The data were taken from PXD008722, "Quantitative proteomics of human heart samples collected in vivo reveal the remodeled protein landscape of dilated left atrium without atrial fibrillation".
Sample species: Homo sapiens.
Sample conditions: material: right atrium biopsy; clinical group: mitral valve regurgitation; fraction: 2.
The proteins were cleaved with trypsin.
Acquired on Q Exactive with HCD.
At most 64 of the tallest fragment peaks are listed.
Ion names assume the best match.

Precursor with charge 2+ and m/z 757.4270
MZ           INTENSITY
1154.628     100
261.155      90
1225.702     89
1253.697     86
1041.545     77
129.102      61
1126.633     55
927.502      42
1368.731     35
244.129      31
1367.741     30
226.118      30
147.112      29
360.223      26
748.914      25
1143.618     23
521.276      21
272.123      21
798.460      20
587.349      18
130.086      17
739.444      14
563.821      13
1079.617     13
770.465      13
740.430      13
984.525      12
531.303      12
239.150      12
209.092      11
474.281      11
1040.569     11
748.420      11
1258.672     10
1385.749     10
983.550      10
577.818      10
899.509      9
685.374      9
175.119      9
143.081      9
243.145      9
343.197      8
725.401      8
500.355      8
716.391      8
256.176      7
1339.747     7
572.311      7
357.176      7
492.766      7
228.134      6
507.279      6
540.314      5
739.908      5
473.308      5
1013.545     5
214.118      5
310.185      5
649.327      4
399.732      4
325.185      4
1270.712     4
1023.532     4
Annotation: b12 at 1154.628 | y2 at 261.155 | a13 at 1225.702 | b13 at 1253.697 | b11 at 1041.545 | y1-H2O at 129.102 | a12 at 1126.633 | b9 at 927.502 | y2-NH3 at 244.129 | b14 at 1367.741 | y1 at 147.112 | y3 at 360.223 | p-NH3^2 at 748.914 | b11^2 at 521.276 | b8 at 798.460 | y6 at 587.349 | y1-NH3 at 130.086 | a8 at 770.465 | b10 at 984.525 | b5 at 531.303 | b2-NH3 at 239.150 | b4 at 474.281 | y11 at 1040.569 | p-H2O^2 at 748.420 | y13 at 1258.672 | y10 at 983.550 | b12^2 at 577.818 | a9 at 899.509 | b7 at 685.374 | y2-H2O at 243.145 | y7 at 716.391 | b2 at 256.176 | a14 at 1339.747 | int GLEG at 357.176 | b10^2 at 492.766 | int GGL at 228.134 | y4 at 473.308 | a11 at 1013.545 | int VN at 214.118 | b3-NH3 at 310.185 | b8^2 at 399.732 | int GPGL at 325.185 | b11-H2O at 1023.532
Peptide: VRAFGPGLEGGLVNK
Chance of being right: 0.99
Formula: C68H112N20O19
Calculated monoisotopic mass: 1512.8413 Da
Intensity explained: 80%
Bonds covered: 11 of 14
Protein's organism: Homo sapiens
Order not shown by the fragments: V1-R2, A3-F4, P6-G7